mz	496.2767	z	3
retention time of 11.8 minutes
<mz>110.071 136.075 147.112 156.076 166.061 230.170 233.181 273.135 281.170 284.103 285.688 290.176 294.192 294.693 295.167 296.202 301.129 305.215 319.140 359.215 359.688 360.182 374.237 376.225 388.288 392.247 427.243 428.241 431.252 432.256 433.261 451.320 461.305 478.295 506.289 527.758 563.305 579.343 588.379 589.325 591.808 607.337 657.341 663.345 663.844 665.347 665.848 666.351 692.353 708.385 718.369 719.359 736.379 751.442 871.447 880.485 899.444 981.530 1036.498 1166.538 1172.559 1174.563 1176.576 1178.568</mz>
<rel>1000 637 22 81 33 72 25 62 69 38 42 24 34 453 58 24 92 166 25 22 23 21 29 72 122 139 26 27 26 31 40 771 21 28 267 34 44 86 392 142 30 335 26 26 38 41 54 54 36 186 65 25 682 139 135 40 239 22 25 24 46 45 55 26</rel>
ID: (tmtpro)-SNTEYHK(tmtpro), 0.99
Molecular formula: C53[13C]14H105N13[15N]4O20 | Calculated monoisotopic mass: 1485.8073 Da | Precursor error: +0.7 ppm | Explained intensity: 80% | Bonds covered: 6 of 6 | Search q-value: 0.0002 | Measured neutral mass: 1485.808 Da | Residues whose order the peaks leave open: none
Fragment assignments:
451.320: y1
588.379: y2
294.693: y2(2+)
751.442: y3
376.225: y3(2+)
880.485: y4
981.530: y5
392.247: b1
506.289: b2
607.337: b3
736.379: b4
899.444: b5
1036.498: b6
589.325: b3-H2O
718.369: b4-H2O
719.359: b4-NH3
478.295: a2
579.343: a3
708.385: a4
871.447: a5
273.135: int YH-CO
301.129: int YH
110.071: Imm-H
136.075: Imm-Y
305.215: tag ion

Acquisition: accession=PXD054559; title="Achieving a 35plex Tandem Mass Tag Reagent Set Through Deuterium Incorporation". Species of origin: Homo sapiens. Sample conditions: material: cells. Digestion protease: trypsin. Peptides were fragmented with HCD.